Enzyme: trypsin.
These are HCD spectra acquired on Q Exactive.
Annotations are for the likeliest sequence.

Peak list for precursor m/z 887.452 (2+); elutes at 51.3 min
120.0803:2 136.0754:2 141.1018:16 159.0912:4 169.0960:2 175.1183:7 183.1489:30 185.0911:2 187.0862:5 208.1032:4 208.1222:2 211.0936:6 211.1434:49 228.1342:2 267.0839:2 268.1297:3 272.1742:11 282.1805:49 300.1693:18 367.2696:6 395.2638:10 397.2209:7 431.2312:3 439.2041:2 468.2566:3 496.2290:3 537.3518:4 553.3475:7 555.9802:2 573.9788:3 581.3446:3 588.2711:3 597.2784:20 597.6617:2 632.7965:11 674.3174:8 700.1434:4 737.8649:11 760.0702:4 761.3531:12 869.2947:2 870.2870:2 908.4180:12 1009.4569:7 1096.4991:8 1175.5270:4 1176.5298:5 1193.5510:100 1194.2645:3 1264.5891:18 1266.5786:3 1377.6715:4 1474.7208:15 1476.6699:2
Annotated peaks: {"immonium F": 120.0803, "internal-AP-CO": 141.1018, "immonium W": 159.0912, "internal-AP": 169.0960, "y1": 175.1183, "internal-PL-CO": 183.1489, "internal-PS": 185.0911, "internal-PL": 211.1434, "a2": 272.1742, "internal-PLA": 282.1805, "b2": 300.1693, "b3": 397.2209, "y3": 431.2312, "internal-WPLA": 468.2566, "y9-H2O++": 496.2290, "a5": 553.3475, "b5": 581.3446, "y11-H2O++": 588.2711, "y11++": 597.2784, "y12++": 632.7965, "y6": 674.3174, "y14++": 737.8649, "y7": 761.3531, "y8": 908.4180, "y9": 1009.4569, "y10": 1096.4991, "y11-NH3": 1176.5298, "y11": 1193.5510, "y12": 1264.5891, "y13": 1377.6715, "y14": 1474.7208}
Peptide: LWPLAPSTFSGGEQQR 99%
Modified residues: none
Elemental formula: C80H120N22O24
Bond coverage: 11 of 15
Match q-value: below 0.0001
Residues the ladder does not order: L1-W2, G11-E13